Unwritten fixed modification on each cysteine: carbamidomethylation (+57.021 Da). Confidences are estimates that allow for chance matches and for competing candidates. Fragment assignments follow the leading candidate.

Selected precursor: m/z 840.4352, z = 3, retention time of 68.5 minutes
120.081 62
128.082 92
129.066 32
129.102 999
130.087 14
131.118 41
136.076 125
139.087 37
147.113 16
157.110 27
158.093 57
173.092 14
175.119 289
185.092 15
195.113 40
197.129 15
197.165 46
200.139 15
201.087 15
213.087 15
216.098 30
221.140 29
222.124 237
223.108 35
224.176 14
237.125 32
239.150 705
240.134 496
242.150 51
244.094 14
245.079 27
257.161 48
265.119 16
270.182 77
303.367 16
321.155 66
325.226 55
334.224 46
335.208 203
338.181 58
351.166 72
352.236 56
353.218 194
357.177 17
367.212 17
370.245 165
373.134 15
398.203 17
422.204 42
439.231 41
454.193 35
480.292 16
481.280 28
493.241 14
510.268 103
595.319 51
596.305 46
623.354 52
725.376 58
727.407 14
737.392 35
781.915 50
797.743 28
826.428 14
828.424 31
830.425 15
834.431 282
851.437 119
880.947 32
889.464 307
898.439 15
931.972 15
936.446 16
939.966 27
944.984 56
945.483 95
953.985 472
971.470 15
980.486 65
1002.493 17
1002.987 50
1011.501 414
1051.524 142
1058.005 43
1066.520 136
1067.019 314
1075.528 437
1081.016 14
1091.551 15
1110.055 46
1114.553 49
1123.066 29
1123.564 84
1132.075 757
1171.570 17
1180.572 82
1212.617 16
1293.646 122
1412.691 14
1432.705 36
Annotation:
120.08: b2-H2O^2+
136.08: Y immonium
157.11: y1-H2O
158.09: y1-NH3
173.09: int(AT)
175.12: y1
201.09: int(EA)
216.10: int(TN)
237.13: int(TY-CO)
239.15: b2-H2O
240.13: b2-NH3
242.15: int(LQ)
244.09: int(QD)
245.08: int(DE)
257.16: b2
265.12: int(TY)
321.16: y2-NH3
338.18: y2
352.24: b3-H2O
353.22: b3-NH3
357.18: int(LQD)
370.25: b3
373.13: int(QDE)
422.20: y3-NH3
439.23: y3
480.29: b4-H2O
481.28: b4-NH3
493.24: y4-NH3
510.27: y4
595.32: b5-H2O
596.31: b5-NH3
623.35: y5
725.38: y12^2+
737.39: y6
781.92: y13^2+
797.74: y20^3+
830.43: y14-NH3^2+
834.43: precursor-H2O^3+
851.44: y7
880.95: y15-NH3^2+
889.46: y15^2+
939.97: b16-H2O^2+
944.98: y16-H2O^2+
945.48: y16-H2O^2+ isotope
953.99: y16^2+
980.49: y8
1002.49: y17-H2O^2+
1002.99: y17-NH3^2+
1011.50: y17^2+
1051.52: y9
1066.52: y18-H2O^2+
1067.02: y18-NH3^2+
1075.53: y18^2+
1091.55: b19^2+
1123.07: y19-H2O^2+
1123.56: y19-NH3^2+
1132.08: y19^2+
1180.57: y10
1293.65: y11
Putative peptide: QKLQDETNLRLEAENNLATYR
How sure: 99%
Formula: C106H175N33O38
Bonds covered: 19 of 20
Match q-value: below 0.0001
Protein match: Glial fibrillary acidic protein (GFAP, A0ABI7WV05)
Location: 153-173
Protein's organism: Felis catus
Precursor neutral mass: 2518.284 Da
Residues the ladder does not order: T7-N8

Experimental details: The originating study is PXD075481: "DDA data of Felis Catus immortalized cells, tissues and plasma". The biological material was derived from Felis catus. The digestion used trypsin. Fragmentation: HCD; instrument: Q Exactive HF.